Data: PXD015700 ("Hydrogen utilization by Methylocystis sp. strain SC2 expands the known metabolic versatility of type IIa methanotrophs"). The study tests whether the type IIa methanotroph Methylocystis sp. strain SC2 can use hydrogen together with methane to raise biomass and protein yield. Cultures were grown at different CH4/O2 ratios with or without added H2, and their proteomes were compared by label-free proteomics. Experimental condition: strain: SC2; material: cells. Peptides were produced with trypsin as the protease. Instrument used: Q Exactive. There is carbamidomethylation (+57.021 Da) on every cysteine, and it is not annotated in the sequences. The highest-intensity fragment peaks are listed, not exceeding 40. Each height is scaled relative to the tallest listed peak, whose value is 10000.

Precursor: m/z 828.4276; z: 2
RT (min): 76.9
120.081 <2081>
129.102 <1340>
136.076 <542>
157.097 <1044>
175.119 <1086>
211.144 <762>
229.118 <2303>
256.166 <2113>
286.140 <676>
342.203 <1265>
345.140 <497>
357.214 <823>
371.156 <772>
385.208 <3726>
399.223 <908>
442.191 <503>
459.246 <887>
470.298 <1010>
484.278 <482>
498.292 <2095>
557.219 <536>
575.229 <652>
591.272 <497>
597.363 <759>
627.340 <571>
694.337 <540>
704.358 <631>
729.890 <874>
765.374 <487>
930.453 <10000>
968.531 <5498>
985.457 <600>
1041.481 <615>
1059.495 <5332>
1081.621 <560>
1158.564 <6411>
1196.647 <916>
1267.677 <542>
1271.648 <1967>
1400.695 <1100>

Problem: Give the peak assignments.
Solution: y1 (175.119), y5 (591.272), y6 (704.358), y8 (930.453), y9 (1059.495), y10 (1158.564), y11 (1271.648), y12 (1400.695), b2 (157.097), b3 (256.166), b4 (385.208), b5 (498.292), b6 (597.363), y9-H2O (1041.481), a2 (129.102), a4 (357.214), a5 (470.298), internal-VE (229.118), internal-VEI (342.203)

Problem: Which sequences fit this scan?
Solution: GVVEIVEPELSEAER
Match probability: 0.99
Other contenders: none
Probably co-isolated: ETSAADIPLAIDHFR, charge 2, m/z 828.42; its peaks: y3 (459.246), b6 (575.229), y8 (968.531), y9 (1081.621), y10 (1196.647), y11 (1267.677)